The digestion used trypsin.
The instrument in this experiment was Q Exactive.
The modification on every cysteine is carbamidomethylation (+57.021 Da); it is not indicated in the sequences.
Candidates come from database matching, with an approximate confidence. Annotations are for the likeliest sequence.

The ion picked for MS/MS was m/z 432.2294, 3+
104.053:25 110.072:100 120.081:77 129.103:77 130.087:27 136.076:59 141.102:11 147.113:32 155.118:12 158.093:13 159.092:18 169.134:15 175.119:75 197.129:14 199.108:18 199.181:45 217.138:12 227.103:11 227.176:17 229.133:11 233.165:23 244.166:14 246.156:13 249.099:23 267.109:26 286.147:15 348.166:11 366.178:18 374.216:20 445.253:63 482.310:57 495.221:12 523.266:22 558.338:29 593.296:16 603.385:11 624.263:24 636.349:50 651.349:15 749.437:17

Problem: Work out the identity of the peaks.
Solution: 175.119 = y1 +R | 246.156 = y2 +A | 374.216 = y3 +Q | 445.253 = y4 +A | 558.338 = y5 +L | 267.109 = b2 +EH | 366.178 = b3 +V | 495.221 = b4 +E | 624.263 = b5 +E | 158.093 = y1-NH3 | 229.133 = y2-NH3 | 249.099 = b2-H2O | 348.166 = b3-H2O | 110.072 = imm(H)

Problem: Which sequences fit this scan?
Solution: EHVEEILAQAR (prob. 99%)

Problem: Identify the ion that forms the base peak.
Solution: m/z 110.072: imm(H), the immonium ion of histidine.

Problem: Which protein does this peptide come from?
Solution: Large ribosomal subunit protein uL15m (mrpl10, Q7SB98), residues 227 to 237.

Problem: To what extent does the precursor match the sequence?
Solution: Theoretical m/z = 432.2298, thus error = -1.0 ppm.

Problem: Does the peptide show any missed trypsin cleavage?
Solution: The peptide contains none.